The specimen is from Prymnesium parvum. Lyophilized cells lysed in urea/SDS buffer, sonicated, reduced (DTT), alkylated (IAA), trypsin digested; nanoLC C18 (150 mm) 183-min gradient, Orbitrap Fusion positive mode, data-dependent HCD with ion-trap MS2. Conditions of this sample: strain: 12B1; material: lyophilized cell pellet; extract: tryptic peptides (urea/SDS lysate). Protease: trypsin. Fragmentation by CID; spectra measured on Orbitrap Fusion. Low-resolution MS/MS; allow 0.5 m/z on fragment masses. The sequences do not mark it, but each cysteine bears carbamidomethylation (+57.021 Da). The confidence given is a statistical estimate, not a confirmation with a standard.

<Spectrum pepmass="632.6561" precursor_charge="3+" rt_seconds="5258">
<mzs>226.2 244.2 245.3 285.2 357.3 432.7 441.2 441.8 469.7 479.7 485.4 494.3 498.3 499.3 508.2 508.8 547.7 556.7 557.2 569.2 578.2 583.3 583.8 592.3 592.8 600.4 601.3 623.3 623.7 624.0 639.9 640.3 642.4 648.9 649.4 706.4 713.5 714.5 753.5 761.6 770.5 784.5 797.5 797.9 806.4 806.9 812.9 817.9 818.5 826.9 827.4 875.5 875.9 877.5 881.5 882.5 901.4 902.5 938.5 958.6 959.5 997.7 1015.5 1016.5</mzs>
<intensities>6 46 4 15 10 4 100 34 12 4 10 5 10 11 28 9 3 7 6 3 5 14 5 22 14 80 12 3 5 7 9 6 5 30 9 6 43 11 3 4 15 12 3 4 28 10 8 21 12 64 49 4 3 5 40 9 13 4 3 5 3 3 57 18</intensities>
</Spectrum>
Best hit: FHPLFSGDGGPAIDQIPK
Confidence in the match: very strong, 99%
Could also be: n/a
Mods: none
Formula: C88H130N22O25
Monoisotopic mass: 1894.9577 Da
Share of listed intensity explained: 78%
Cleavages seen: 11 of 17
Precursor neutral mass: 1894.946 Da
Fragment ions: 226.2 = y_2-H2O; 244.2 = y_2; 285.2 = b_2; 357.3 = y_3; 441.2 = y_8++; 469.7 = y_9++; 479.7 = b_9++; 485.4 = y_4; 498.3 = y_10++; 499.3 = b_10-H2O++; 508.2 = b_10++; 556.7 = b_11++; 583.3 = b_12-H2O++ or y_5-NH3; 592.3 = b_12++; 600.4 = y_5; 601.3 = y_5 isotope; 639.9 = b_13-H2O++; 642.4 = b_5; 648.9 = b_13++; 706.4 = b_14++; 713.5 = y_6; 714.5 = y_6 isotope; 770.5 = b_15++; 784.5 = y_7; 797.5 = y_16-H2O++; 806.4 = y_16++; 817.9 = b_16-H2O++; 826.9 = b_16++; 881.5 = y_8; 882.5 = y_8 isotope; 901.4 = b_8; 902.5 = b_8 isotope; 938.5 = y_9; 958.6 = b_9; 959.5 = b_9 isotope; 1015.5 = b_10; 1016.5 = b_10 isotope